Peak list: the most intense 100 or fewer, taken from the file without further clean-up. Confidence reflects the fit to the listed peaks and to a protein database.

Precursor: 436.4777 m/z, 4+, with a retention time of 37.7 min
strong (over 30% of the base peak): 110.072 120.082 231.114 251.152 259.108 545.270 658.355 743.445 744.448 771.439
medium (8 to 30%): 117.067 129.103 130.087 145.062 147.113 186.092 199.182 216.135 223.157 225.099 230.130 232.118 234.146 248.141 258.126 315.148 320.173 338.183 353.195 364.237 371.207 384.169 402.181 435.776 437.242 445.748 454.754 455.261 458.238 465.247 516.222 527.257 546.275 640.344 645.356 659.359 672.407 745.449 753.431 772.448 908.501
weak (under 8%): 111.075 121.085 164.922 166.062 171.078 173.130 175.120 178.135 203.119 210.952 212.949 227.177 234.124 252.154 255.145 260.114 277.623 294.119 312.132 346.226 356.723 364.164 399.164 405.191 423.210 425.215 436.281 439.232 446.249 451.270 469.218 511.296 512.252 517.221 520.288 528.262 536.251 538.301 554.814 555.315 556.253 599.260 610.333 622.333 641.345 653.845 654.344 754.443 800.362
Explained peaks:
y1: 147.113
y2: 234.146
y3: 371.207
y4: 458.238
y5: 545.270
y6: 658.355
y7: 771.439
y8: 908.501
y8 2+: 454.754
y9 2+: 511.296
y10 2+: 554.814
y1-H2O: 129.103
y1-NH3: 130.087
y2-H2O: 216.135
y3-H2O: 353.195
y5-H2O: 527.257
y6-H2O: 640.344
y7-H2O: 753.431
y8-H2O 2+: 445.748
y12-NH3 2+: 653.845
b2-H2O: 258.126
b2-NH3: 259.108
b3-H2O: 315.148
b4-H2O: 402.181
b5-H2O: 516.222
a2: 248.141
internal GS-CO: 117.067
internal GS: 145.062
internal LL-CO: 199.182
internal LH-CO: 223.157
internal SH: 225.099
internal LL: 227.177
internal LH: 251.152
internal SSH-H2O: 294.119
internal SSH: 312.132
internal SLH-H2O: 320.173
internal SLH: 338.183
internal LHL: 364.237
internal SSHS: 399.164
internal LSSH: 425.215
internal TSLH: 439.232
internal SLHL: 451.270
H immonium: 110.072
F immonium: 120.082
H immonium M+1: 111.075
F immonium M+1: 121.085
internal LH M+1: 252.154
b2-NH3 M+1: 260.114
y8-H2O 2+ M+1: 446.249
b5-H2O M+1: 517.221
y5-H2O M+1: 528.262
y5 M+1: 546.275
y10 2+ M+1: 555.315
y6-H2O M+1: 641.345
y12-NH3 2+ M+1: 654.344
y6 M+1: 659.359
y7 M+1: 772.448
Top hit: QFGSNTSLHLLSSHSK (very strong)
PTMs: none | Calculated monoisotopic mass: 1741.8747 Da | Mass error: +4.0 ppm | Intensity explained: 64% | Backbone bonds with an ion: 10 of 15 | From protein: Transmembrane protein 200A (TMEM200A, Q86VY9) | Location: 381-396 | Organism: Homo sapiens

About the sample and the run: Sample: Homo sapiens. The sample was digested using trypsin. Fragment ions were generated by HCD.